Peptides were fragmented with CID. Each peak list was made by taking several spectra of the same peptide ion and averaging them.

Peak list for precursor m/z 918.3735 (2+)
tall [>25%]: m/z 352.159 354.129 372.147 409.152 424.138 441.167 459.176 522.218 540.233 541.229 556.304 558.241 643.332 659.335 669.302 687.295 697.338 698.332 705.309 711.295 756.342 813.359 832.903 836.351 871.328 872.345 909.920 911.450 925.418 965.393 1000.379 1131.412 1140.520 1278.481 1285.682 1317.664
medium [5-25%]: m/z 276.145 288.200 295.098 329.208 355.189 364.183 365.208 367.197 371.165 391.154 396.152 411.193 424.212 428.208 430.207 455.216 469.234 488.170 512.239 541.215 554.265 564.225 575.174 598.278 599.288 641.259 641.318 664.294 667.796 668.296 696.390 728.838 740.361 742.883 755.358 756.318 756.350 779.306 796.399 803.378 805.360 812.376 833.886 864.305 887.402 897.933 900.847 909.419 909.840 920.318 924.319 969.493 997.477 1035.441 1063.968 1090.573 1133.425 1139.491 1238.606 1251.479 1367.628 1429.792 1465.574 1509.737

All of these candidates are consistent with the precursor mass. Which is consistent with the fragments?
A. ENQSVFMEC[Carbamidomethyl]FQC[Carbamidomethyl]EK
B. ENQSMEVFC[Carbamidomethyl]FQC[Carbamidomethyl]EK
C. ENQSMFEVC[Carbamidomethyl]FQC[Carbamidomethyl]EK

Answer: A

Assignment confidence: 99%
What each peak is: 276.145 = y2, 354.129 = b3-H2O, 372.147 = b3, 441.167 = b4-H2O, 459.176 = b4, 540.233 = b5-H2O, 541.229 = b5-NH3, 558.241 = b5, 564.225 = y4, 687.295 = b6-H2O, 705.309 = b6, 711.295 = y5, 836.351 = b7, 871.328 = y6, 872.345 = y6 iso1, 909.840 = prec-NH3^2, 965.393 = b8, 1000.379 = y7, 1131.412 = y8, 1278.481 = y9